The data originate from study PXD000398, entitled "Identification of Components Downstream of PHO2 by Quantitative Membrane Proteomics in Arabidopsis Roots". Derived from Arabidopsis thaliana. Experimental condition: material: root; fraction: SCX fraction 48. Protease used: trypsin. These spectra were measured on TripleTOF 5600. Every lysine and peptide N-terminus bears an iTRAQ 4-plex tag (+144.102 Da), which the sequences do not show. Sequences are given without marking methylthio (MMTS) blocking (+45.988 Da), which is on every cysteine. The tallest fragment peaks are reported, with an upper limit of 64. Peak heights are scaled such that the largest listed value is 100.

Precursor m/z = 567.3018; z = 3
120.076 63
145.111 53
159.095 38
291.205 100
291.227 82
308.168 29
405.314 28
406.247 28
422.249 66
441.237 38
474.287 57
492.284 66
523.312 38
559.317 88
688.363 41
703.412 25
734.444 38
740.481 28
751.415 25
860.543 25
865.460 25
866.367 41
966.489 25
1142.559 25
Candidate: IFSIEMFEHMK
Match confidence: 98%
Error: +7.0 ppm; Bond coverage: 5 of 10; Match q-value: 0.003; Precursor neutral mass: 1698.884 Da; Order not fixed by the main ion series: I1-S3, I4-M6, M10-K11
Interpreted peaks: y3 559.317, y2 422.249, b3 492.284, b3-H2O 474.287, tag ion 145.111, y4 688.363, b6 865.460